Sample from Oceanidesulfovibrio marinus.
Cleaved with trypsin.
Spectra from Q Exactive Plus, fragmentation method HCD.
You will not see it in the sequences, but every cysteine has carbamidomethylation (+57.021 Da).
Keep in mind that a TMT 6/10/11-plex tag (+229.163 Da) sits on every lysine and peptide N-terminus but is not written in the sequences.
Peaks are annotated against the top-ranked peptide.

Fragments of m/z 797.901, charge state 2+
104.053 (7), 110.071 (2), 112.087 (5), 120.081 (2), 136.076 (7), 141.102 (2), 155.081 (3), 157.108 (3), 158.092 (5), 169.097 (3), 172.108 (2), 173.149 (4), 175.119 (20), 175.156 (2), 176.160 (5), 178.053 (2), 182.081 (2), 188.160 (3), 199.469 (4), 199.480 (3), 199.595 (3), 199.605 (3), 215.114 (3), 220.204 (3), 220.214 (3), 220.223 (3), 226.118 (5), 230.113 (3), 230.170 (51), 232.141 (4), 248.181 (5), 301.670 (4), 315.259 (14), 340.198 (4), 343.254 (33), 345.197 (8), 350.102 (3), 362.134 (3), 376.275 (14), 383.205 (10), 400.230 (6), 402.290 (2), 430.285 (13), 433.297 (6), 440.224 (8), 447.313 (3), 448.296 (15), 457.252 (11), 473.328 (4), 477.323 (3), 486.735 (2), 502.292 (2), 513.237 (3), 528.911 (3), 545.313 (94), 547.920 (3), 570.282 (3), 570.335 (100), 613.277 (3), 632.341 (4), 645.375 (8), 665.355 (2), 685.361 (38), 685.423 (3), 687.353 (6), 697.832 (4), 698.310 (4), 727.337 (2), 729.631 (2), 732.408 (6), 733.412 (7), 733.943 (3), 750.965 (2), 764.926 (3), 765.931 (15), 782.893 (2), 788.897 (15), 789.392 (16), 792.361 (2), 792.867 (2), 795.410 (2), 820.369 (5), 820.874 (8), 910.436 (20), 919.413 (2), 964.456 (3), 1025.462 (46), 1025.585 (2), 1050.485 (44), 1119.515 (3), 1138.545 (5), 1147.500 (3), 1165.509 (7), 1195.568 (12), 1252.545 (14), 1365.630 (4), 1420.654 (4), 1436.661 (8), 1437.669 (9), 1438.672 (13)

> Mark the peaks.
* 175.119 = y1
* 232.141 = y2
* 400.230 = y4
* 457.252 = y5
* 570.335 = y6
* 685.361 = y7
* 1050.485 = y10
* 1165.509 = y11
* 1252.545 = y12
* 343.254 = b1
* 430.285 = b2
* 545.313 = b3
* 632.341 = b4
* 795.410 = b5
* 910.436 = b6
* 1025.462 = b7
* 1138.545 = b8
* 1195.568 = b9
* 157.108 = y1-H2O
* 158.092 = y1-NH3
* 215.114 = y2-NH3
* 383.205 = y4-NH3
* 440.224 = y5-NH3
* 1147.500 = y11-H2O
* 315.259 = a1
* 402.290 = a2
* 788.897 = parent-H2O++
* 789.392 = parent-NH3++
* 141.102 = internal PA-CO
* 155.081 = internal GP
* 169.097 = internal PA
* 226.118 = internal GPA
* 112.087 = imm R-NH3
* 136.076 = imm Y
* 230.170 = cleaved tag

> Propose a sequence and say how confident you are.
  LSN(deam)SYDDLGPAGR | very high, 99%

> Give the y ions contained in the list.
y1, y2, y4, y5, y6, y7, y10, y11 and y12.

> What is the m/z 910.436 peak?
For m/z 910.436, the assignment is b6: the first 6 residues (LSNSYD), charge 1+.

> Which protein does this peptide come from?
Uncharacterized protein (DQK91_09205, A0A6P1ZHL9), residues 56 to 68.